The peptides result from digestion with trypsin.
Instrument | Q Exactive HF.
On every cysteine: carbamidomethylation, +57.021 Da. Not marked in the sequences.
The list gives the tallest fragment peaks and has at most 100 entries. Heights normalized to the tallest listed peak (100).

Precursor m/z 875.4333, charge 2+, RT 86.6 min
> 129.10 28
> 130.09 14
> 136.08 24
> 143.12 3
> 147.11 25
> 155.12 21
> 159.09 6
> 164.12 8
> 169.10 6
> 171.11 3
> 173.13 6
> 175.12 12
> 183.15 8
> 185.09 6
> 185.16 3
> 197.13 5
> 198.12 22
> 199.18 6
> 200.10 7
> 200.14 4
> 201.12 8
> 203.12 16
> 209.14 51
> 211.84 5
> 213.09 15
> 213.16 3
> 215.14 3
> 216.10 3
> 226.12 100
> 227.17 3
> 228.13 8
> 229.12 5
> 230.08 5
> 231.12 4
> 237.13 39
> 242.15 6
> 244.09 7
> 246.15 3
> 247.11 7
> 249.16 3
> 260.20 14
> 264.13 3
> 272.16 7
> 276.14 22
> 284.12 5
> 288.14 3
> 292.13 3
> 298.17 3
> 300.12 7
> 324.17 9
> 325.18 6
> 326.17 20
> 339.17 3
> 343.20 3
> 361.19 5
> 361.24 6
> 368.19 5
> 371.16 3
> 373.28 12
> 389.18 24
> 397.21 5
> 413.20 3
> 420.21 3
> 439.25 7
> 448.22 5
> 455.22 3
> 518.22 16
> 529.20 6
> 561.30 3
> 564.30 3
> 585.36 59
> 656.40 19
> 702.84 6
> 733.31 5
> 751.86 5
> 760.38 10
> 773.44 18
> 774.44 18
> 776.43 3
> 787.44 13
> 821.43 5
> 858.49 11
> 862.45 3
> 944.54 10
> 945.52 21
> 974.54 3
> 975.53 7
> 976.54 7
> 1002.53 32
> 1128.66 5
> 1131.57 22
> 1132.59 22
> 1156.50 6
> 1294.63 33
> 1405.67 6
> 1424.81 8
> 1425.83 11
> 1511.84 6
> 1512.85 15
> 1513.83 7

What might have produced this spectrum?
1) VMPQYEGSAMAPDLLK | 99%

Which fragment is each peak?
y1+	147.11
y2+	260.20
y3+	373.28
y5+	585.36
y6+	656.40
y7+	787.44
y9+	945.52
y10+	1002.53
y11+	1131.57
y12+	1294.63
y14++	760.38
b2+	231.12
y1-H2O+	129.10
y1-NH3+	130.09
y13-NH3+	1405.67
y13-H2O++	702.84
y14-NH3++	751.86
a2+	203.12
int GSA	216.10
int APD	284.12
int PDL	326.17
int PQY	389.18
int APDL	397.21
int PDLL	439.25
int PQYE	518.22
Imm-Y	136.08
Apparently also in the isolation window: HVSPAGAAIGLPLSDTLK, 2+, precursor 873.99. Ions: b2+ 237.13, b3+ 324.17, y3+ 361.24, y7+ 773.44, b11+ 974.54